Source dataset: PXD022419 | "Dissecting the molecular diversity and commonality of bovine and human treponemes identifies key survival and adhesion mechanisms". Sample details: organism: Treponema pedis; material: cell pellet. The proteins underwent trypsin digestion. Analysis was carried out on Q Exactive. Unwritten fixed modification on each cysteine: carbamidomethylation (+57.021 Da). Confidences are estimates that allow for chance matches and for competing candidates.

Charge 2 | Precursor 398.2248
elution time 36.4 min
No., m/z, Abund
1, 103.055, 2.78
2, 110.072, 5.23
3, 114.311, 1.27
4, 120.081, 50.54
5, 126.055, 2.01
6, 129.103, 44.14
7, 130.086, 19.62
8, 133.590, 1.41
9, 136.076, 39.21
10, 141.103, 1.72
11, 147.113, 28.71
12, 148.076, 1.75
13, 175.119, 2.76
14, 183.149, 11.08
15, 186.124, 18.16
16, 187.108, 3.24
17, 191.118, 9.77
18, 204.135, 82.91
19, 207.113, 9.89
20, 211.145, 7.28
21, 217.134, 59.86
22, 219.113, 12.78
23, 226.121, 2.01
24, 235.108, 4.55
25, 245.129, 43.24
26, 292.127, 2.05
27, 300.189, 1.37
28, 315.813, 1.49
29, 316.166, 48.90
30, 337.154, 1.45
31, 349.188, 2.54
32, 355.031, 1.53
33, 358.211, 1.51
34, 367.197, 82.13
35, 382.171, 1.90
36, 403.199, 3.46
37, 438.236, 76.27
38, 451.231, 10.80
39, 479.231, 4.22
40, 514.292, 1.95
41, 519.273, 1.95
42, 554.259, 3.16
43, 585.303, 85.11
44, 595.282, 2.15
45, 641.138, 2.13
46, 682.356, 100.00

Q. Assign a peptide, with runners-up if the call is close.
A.
* LPFAYGK (confident, 99%)

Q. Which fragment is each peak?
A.
y6	682.36
y5	585.30
y2	204.14
y3	367.20
y4	438.24
internal PF-CO	217.13
Imm-F	120.08
internal PFA	316.17
y1-H2O	129.10
internal PF	245.13
Imm-Y	136.08
y1	147.11
y1-NH3	130.09
y2-H2O	186.12
internal FA	219.11
a2	183.15
internal AY-CO	207.11
internal FA-CO	191.12
b2	211.15
internal AY	235.11
internal PFAY	479.23
y2-NH3	187.11
y3-H2O	349.19
internal AYG	292.13
b3	358.21

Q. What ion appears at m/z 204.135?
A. The peak at m/z 204.135 belongs to y2, i.e. the last 2 residues (GK), charge 1+.

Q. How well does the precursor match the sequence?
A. The error is +3.0 ppm relative to the theoretical m/z of 398.2236.

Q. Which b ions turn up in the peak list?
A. b2 and b3.